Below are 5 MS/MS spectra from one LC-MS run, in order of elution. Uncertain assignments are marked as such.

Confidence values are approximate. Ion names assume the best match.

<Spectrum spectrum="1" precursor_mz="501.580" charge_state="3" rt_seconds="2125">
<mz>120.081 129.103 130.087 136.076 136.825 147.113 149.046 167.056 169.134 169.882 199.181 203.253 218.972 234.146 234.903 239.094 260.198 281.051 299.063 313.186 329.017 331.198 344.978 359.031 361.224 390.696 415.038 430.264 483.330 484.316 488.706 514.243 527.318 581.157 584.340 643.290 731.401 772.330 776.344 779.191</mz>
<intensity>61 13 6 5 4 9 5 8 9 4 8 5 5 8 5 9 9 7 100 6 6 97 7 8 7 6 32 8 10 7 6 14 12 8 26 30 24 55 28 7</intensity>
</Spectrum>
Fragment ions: 331.198 is y3; 120.081 is Imm-F; 772.330 is b6; 643.290 is b5; 584.340 is y6; 731.401 is y7; 514.243 is b4; 129.103 is y1-H2O; 527.318 is y5; 147.113 is y1; 234.146 is y2; 430.264 is y4; 313.186 is y3-H2O; 488.706 is b8 2+; 130.087 is y1-NH3
Proposed sequence: RPMEEEFGPVPSK [90%]
Mods: none | Share of listed intensity explained: 55%

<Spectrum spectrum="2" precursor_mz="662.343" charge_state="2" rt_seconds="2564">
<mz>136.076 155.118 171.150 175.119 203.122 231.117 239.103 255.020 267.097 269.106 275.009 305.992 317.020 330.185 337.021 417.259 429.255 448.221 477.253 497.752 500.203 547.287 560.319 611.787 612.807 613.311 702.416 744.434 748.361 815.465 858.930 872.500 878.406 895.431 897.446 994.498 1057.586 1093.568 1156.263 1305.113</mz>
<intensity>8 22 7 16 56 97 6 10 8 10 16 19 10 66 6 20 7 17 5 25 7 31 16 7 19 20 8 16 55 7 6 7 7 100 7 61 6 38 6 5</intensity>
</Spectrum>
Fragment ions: 895.431 is y7; 231.117 is b2; 330.185 is b3; 994.498 is y8; 203.122 is a2; 748.361 is y6; 1093.568 is y9; 547.287 is y9 2+; 497.752 is y8 2+; 613.311 is y10 2+ iso1; 417.259 is y3; 612.807 is y10 2+; 448.221 is y7 2+; 175.119 is y1; 429.255 is b4; 878.406 is y7-NH3; 477.253 is internal MVVF
Proposed sequence: VMVVFSEDKNR [99%]
Mods: none | Share of listed intensity explained: 74%

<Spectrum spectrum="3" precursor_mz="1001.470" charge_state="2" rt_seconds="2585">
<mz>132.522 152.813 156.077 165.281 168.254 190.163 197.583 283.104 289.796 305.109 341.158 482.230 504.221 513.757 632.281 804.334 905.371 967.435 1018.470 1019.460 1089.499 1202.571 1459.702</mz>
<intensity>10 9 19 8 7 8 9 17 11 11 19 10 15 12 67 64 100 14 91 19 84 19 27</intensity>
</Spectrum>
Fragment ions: 905.371 is y9; 1018.470 is y10; 1089.499 is y11; 632.281 is y6; 804.334 is y8; 1459.702 is y14; 156.077 is y1; 341.158 is y3; 1202.571 is y12; 283.104 is b4-NH3; 504.221 is y4
Proposed sequence: GNGALEEQLALTGDGAYNAH via the M+1 peak [50%]; else GN[+0.9840]GALEEQLALTGDGAYNAH [40%]
The 1 Da shift has two readings: isotope or deamidation.

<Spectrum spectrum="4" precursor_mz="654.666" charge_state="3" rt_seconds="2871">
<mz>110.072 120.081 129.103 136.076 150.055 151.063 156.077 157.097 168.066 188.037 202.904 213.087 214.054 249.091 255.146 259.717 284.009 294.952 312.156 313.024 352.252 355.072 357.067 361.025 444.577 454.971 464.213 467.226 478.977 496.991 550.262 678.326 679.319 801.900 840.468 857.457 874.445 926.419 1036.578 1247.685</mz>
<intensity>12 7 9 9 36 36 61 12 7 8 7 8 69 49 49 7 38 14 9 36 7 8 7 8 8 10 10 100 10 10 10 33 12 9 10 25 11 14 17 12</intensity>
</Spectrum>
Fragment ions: 467.226 is y4; 156.077 is y1; 249.091 is b2; 255.146 is y2; 678.326 is internal PDLHSQ; 857.457 is y15 2+; 1036.578 is y9; 926.419 is b8; 110.072 is Imm-H; 550.262 is internal PDLHS; 840.468 is y7; 312.156 is internal PDV; 213.087 is internal PD; 120.081 is Imm-F
Proposed sequence: TM[+15.9949]PDLHSQPVLFIPDVH [90%]
Mods: oxidation on M2 | Share of listed intensity explained: 50%

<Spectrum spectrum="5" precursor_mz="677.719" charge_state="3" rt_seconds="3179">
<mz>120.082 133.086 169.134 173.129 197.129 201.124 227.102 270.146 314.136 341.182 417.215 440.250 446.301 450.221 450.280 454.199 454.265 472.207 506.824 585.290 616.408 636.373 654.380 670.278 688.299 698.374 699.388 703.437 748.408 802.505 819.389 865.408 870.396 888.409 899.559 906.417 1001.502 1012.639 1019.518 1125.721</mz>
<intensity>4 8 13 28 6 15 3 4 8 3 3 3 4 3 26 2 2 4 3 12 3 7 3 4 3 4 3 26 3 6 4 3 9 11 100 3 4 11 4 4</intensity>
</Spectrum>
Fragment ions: 899.559 is y9; 173.129 is y3 2+; 450.280 is y9 2+; 703.437 is y7; 201.124 is b2; 169.134 is internal PV-CO; 585.290 is internal PESSAI; 888.409 is b9-H2O; 1012.639 is y10; 314.136 is internal PES; 197.129 is internal PV; 802.505 is y8; 472.207 is internal PESSA; 1125.721 is y11; 120.082 is Imm-F; 270.146 is b3-H2O; 446.301 is y4; 1001.502 is b10-H2O; 1019.518 is b10; 227.102 is internal PE; 906.417 is b9; 341.182 is internal PVSG; 616.408 is y6; 506.824 is y10 2+; 417.215 is b4-H2O; 454.265 is internal PVSGI
Proposed sequence: SISFPESSAIIPVSGITVVK [90%]
Mods: none | Share of listed intensity explained: 84%

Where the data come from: The sample was sourced from Homo sapiens. Fragmentation mode: HCD.